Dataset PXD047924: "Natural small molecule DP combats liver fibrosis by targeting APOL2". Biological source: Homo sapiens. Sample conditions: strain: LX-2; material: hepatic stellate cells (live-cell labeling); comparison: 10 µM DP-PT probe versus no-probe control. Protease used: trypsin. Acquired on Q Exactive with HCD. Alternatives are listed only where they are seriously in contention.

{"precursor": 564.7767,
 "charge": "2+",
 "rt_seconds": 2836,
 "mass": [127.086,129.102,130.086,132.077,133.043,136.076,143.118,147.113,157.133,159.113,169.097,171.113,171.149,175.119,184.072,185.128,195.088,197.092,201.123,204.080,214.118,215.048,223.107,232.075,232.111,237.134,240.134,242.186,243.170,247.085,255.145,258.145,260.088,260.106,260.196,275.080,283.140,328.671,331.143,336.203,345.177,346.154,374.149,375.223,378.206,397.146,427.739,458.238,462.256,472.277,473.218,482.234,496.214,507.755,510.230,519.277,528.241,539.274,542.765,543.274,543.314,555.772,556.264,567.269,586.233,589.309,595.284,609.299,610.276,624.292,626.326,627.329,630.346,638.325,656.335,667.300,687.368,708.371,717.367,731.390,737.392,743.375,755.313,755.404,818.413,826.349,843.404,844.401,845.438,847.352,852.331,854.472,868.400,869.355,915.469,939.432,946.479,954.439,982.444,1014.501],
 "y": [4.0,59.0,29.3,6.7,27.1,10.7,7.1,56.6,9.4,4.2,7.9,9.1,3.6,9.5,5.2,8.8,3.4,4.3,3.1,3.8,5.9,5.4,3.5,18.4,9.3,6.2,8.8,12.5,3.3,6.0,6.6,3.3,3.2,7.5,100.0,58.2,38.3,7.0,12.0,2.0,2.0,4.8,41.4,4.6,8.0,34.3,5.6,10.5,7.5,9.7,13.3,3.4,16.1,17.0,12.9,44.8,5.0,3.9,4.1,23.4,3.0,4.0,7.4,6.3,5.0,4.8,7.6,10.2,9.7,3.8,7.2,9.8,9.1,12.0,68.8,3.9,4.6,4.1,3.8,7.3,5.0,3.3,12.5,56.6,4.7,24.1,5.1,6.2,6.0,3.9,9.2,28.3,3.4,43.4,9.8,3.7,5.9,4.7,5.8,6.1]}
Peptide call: (+43.01)-AC(+57.02)VVHGSDLK
ID confidence: 0.90
PTMs: carbamylation on the N-terminus and carbamidomethylation on C2
Molecular formula: C46H77N15O16S
Intensity explained: 64%
Backbone bonds with an ion: 9 of 9
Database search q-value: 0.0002
Peak labels: 147.113 = y1, 260.196 = y2, 375.223 = y3, 462.256 = y4, 519.277 = y5, 656.335 = y6, 328.671 = y6(2+), 755.404 = y7, 378.206 = y7(2+), 854.472 = y8, 427.739 = y8(2+), 1014.501 = y9, 507.755 = y9(2+), 275.080 = b2, 374.149 = b3, 473.218 = b4, 610.276 = b5, 667.300 = b6, 869.355 = b8, 982.444 = b9, 129.102 = y1-H2O, 130.086 = y1-NH3, 242.186 = y2-H2O, 243.170 = y2-NH3, 638.325 = y6-H2O, 737.392 = y7-H2O, 247.085 = a2, 346.154 = a3, 954.439 = a9, 555.772 = parent-H2O(2+), 556.264 = parent-NH3(2+), 195.088 = int HG, 232.111 = int C(+57.02)V-CO, 237.134 = int VH, 260.088 = int GSD, 260.106 = int C(+57.02)V, 336.203 = int VVH, 397.146 = int HGSD, 133.043 = imm(C(cam))